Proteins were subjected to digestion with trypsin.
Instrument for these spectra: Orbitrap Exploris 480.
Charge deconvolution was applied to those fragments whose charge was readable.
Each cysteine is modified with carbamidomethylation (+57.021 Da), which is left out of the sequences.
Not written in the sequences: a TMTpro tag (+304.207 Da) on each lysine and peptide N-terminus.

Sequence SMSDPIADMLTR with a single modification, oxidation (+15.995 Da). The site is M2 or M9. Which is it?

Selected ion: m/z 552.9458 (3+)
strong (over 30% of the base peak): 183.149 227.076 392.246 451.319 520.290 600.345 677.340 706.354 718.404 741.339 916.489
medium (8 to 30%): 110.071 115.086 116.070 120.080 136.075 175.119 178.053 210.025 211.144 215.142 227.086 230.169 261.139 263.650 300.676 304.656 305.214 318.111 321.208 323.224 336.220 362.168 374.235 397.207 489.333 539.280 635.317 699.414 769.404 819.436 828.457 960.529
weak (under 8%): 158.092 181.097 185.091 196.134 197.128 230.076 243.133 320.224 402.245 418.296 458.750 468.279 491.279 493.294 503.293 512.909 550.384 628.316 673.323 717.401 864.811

The modification is placed on M2, which gives SM[Oxidation]SDPIADMLTR. There is a fit between y6+ at 706.354, b4+ at 741.339 and y8+ at 916.489 and M2, and none between y6+ at 706.354, b4+ at 741.339 and y8+ at 916.489 and M9.

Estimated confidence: 99%
Ions assigned:
y1-NH3+ 158.09
y1+ 175.12
whole tag 305.21
internal ADM 318.11
b1+ 392.25
internal DPIA 397.21
y8++ 458.75
y4+ 520.29
b2+ 539.28
y5+ 635.32
b4-CH4SO+ 677.34
y6+ 706.35
b4+ 741.34
y7+ 819.44
y8+ 916.49